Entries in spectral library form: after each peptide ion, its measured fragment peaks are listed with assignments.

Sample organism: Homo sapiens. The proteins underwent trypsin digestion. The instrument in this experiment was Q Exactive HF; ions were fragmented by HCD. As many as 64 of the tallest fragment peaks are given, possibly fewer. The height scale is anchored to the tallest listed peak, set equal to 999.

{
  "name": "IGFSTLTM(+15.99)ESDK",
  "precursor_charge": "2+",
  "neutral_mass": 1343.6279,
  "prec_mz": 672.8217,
  "msms": [[101.0711, 108], [102.0552, 49, "imm. E"], [110.0715, 148], [120.0809, 999, "imm. F"], [127.0867, 53], [129.1021, 232, "y(1)-18"], [130.0864, 114, "y(1)-17"], [136.0756, 243], [143.1177, 117, "a(2)"], [147.1129, 185, "y(1)"], [155.1176, 123], [171.1124, 214, "b(2)"], [173.1283, 118], [175.1193, 184], [177.1020, 53], [183.1486, 59], [187.1448, 48], [201.1227, 144], [207.1119, 80], [215.1382, 194], [219.1156, 143], [226.1170, 65], [229.1174, 114], [230.0768, 136], [235.1077, 83], [244.1650, 121], [255.1438, 63], [270.1452, 62], [270.1782, 58], [272.1707, 62], [292.1298, 60, "int(GFS)"], [298.1374, 54], [328.0721, 65], [328.1830, 89], [328.2224, 120], [330.1648, 68], [345.1034, 546], [349.1686, 77, "y(3)"], [413.1651, 111], [430.1871, 83], [443.2459, 87], [458.1836, 113], [625.2441, 68, "y(5)"], [626.3190, 60], [655.2959, 74], [662.2992, 126, "y(6)-64"], [726.2968, 218, "y(6)"], [775.3848, 104, "y(7)-64"], [824.4409, 90], [839.3866, 94, "y(7)"], [854.4326, 65], [876.4281, 68, "y(8)-64"], [940.4183, 122, "y(8)"], [941.4473, 70], [961.5029, 66], [962.5037, 70], [963.4634, 211, "y(9)-64"], [991.4300, 60], [996.4213, 63], [1027.4603, 183, "y(9)"], [1032.5460, 51], [1110.5237, 51, "y(10)-64"], [1167.5549, 133, "y(11)-64"], [1231.5385, 112, "y(11)"]]
}
Reliability: 99%

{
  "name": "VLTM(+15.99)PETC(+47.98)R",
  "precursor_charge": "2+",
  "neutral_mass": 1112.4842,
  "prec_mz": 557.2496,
  "msms": [[84.0450, 170, "imm. E-18"], [84.0814, 230], [86.0970, 779, "imm. L/I"], [101.0714, 85], [102.0555, 122, "imm. E"], [110.0717, 125], [112.0875, 69, "imm. R-17"], [115.0507, 70], [115.0867, 140], [120.0810, 132], [128.1070, 75], [129.1026, 400], [130.0867, 113], [136.0759, 523], [147.1130, 214], [158.0927, 86, "y(1)-17"], [165.0549, 167], [172.0717, 114], [173.1289, 63], [175.1193, 999, "y(1)"], [182.0814, 617], [185.1654, 425, "a(2)"], [193.0972, 207], [197.1287, 88], [201.1238, 72], [203.1024, 67], [213.1599, 202, "b(2)"], [214.0528, 143], [215.1390, 62], [216.7901, 56], [218.1507, 62], [225.1222, 64], [227.1773, 68], [239.1029, 454], [249.0907, 60], [260.1976, 89], [286.1497, 71], [296.1270, 79], [296.1977, 116, "b(3)-18"], [314.2084, 79, "b(3)"], [326.1127, 139, "y(2)"], [335.1360, 109], [353.1434, 56], [427.1618, 244, "y(3)"], [499.2989, 63], [533.2842, 58], [538.1955, 111, "y(4)-18"], [539.3315, 113], [571.2829, 71], [576.3312, 93], [604.3230, 101], [633.3452, 64], [653.2577, 675, "y(5)"], [661.3419, 504], [668.3724, 57], [684.3824, 74], [732.4188, 496], [756.4271, 65], [760.4080, 155], [789.4458, 68], [817.4326, 131], [874.4555, 95], [884.5027, 74], [931.4781, 95]]
}
Reliability: 90%